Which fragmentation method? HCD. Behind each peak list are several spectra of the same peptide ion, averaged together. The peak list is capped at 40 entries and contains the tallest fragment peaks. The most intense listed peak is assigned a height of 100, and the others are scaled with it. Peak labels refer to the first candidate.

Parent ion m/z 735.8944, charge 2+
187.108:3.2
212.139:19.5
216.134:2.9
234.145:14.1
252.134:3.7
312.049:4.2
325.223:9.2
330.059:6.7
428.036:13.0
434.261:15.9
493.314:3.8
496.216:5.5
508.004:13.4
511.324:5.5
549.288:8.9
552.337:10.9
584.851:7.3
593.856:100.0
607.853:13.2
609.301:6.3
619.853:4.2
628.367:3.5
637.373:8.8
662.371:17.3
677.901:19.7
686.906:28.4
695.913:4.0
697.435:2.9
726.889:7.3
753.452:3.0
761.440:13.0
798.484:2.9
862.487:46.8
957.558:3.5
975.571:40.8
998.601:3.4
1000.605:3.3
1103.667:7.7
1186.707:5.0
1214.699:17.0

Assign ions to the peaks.
- 187.108: b2
- 216.134: y2-H2O
- 234.145: y2
- 434.261: y4
- 496.216: b4
- 511.324: b5-H3PO4
- 549.288: y5
- 552.337: y10++
- 593.856: y11-H3PO4++
- 609.301: b5
- 637.373: y12-H3PO4++
- 662.371: y6
- 686.906: p-H3PO4++
- 726.889: p-H2O++
- 761.440: y7
- 862.487: y8
- 957.558: y9-H2O
- 975.571: y9
- 1103.667: y10
- 1186.707: y11-H3PO4

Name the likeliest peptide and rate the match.
#1 VST[Phospho]KLTVLDSLSK, 90%
#2 VS[Phospho]TKLTVLDSLSK, 5%
Positional isomers that this scan does not fully resolve.

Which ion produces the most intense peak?
Peak m/z 593.856 -> y11-H3PO4++: the last 11 residues (TKLTVLDSLSK), charge 2+ after loss of phosphoric acid.

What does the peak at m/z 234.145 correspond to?
The ion y2 accounts for m/z 234.145: the last 2 residues (SK), charge 1+.

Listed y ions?
y2, y4, y5, y6, y7, y8, y9 and y10.